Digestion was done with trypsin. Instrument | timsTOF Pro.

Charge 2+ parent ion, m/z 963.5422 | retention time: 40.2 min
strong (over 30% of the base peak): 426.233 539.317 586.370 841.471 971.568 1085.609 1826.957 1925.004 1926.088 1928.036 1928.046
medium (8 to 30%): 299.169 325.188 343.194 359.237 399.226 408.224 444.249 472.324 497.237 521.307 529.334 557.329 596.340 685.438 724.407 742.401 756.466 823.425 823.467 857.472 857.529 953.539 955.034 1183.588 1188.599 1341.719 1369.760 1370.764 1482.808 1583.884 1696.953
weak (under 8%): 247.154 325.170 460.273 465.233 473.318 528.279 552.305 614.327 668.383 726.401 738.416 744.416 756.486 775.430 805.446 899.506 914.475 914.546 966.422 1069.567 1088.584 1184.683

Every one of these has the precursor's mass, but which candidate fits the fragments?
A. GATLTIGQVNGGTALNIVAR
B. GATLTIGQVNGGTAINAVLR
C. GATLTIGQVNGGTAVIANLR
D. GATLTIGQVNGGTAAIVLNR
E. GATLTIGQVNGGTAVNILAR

E, i.e. GATLTIGQVNGGTAVNILAR. b and y ions matched to peaks: 17 for A, 17 for B, 18 for C, 17 for D and 20 for E.

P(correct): 0.99
Peak labels: 359.237 y3; 472.324 y4; 586.370 y5; 685.438 y6; 756.466 y7; 857.529 y8; 914.546 y9; 971.568 y10; 1085.609 y11; 1184.683 y12; 1369.760 y14; 1583.884 y16; 1696.953 y17; 899.506 y18(2+); 343.194 b4; 444.249 b5; 557.329 b6; 742.401 b8; 841.471 b9; 1069.567 b12; 953.539 y10-H2O; 325.188 b4-H2O; 426.233 b5-H2O; 539.317 b6-H2O; 596.340 b7-H2O; 724.407 b8-H2O; 823.467 b9-H2O; 529.334 a6; 955.034 prec-NH3(2+); 1926.088 prec; 299.169 internal IGQ; 1370.764 y14 iso1